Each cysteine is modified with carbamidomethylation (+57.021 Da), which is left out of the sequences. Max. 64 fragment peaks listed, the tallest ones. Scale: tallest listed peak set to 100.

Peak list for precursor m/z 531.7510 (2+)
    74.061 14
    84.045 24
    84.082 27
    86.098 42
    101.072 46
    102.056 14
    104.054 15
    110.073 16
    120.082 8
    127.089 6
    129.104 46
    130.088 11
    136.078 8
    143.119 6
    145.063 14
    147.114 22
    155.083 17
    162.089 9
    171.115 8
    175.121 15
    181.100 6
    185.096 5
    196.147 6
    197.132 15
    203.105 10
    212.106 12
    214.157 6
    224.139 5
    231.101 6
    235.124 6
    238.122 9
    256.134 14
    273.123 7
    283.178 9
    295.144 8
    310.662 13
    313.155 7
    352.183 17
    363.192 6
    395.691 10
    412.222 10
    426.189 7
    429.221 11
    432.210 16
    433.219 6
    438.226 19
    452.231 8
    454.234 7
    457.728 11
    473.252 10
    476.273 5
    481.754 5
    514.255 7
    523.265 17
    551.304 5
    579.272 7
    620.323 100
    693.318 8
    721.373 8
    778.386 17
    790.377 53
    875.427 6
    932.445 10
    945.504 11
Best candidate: SGQPNFPCR, secure, 99%
Molecular formula: C44H67N15O14S
Theoretical neutral mass: 1061.4713 Da
Precursor error: +15.2 ppm
Matched intensity: 22%
Cleavages seen: 5 of 8
Source protein: Transmembrane 9 superfamily member 3 (TM9SF3, Q9HD45)
Location: 421-429
Organism: Homo sapiens
Neutral mass: 1061.487 Da
Peaks accounted for:
84.05 → imm Q-NH3
101.07 → imm Q
120.08 → imm F
145.06 → b2
175.12 → y1
273.12 → b3
395.69 → y6++
432.21 → y3
693.32 → y5
790.38 → y6

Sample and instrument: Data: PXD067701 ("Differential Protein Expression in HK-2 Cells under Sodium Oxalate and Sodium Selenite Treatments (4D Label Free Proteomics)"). The sample analysed here came from Homo sapiens. The sample: strain: HK-2; material: cells; treatment: sodium oxalate. Proteins were subjected to digestion with trypsin. Setup: Q Exactive, HCD.